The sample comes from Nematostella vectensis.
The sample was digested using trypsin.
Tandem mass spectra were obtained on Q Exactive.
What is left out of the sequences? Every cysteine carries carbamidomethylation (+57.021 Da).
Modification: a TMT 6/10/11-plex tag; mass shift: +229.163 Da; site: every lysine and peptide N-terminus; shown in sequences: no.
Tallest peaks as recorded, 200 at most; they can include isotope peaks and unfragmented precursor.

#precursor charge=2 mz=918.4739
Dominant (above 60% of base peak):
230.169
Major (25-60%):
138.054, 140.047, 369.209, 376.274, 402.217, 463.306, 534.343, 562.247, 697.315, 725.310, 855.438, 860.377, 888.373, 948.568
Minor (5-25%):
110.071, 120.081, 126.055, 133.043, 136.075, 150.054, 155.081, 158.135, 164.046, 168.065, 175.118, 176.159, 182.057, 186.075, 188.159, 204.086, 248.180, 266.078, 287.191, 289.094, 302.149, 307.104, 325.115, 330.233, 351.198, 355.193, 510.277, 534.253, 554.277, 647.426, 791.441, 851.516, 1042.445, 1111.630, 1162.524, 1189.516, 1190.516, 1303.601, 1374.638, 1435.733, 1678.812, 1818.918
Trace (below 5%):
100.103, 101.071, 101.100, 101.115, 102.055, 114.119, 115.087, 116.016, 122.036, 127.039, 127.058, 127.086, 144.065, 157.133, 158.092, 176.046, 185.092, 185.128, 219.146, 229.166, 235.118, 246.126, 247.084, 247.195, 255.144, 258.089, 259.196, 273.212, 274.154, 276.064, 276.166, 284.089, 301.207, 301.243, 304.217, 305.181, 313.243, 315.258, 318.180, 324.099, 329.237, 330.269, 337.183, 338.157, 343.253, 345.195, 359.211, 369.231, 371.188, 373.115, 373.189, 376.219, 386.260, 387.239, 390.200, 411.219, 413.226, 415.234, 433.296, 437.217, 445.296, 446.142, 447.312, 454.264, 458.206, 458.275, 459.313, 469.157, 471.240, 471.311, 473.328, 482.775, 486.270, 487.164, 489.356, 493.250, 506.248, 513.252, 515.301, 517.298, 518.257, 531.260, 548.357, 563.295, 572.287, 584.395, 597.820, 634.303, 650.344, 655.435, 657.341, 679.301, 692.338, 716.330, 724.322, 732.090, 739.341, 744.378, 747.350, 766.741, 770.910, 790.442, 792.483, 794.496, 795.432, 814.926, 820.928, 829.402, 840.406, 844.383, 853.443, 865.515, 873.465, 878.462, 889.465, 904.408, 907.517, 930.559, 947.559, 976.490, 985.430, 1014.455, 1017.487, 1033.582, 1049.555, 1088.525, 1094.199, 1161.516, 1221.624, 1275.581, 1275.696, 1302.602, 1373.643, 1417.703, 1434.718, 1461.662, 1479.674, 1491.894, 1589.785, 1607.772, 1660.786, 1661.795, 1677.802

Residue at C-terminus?
Lysine, K.

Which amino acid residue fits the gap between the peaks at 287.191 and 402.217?
A gap of 115.026 fits aspartate (D), residue mass 115.027.

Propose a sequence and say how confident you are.
GDCYYPGFIASK
ID confidence: very high

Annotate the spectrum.
- y1, 376.27
- y2, 463.31
- y3, 534.34
- y4, 647.43
- y5, 794.50
- y6, 851.52
- y7, 948.57
- y8, 1111.63
- y10, 1434.72
- b1, 287.19
- b2, 402.22
- b3, 562.25
- b4, 725.31
- b5, 888.37
- b6, 985.43
- b7, 1042.45
- b8, 1189.52
- b9, 1302.60
- b10, 1373.64
- y2-H2O, 445.30
- y7-H2O, 930.56
- y10-NH3, 1417.70
- a1, 259.20
- a3, 534.25
- a4, 697.32
- a5, 860.38
- a7, 1014.46
- a8, 1161.52
- int. PGF, 302.15
- int. GFI, 318.18
- int. PGFI, 415.23
- int. PGFIA, 486.27
- int. CYY, 487.16
- immonium F, 120.08
- immonium C(cam), 133.04
- immonium Y, 136.08
- intact tag, 230.17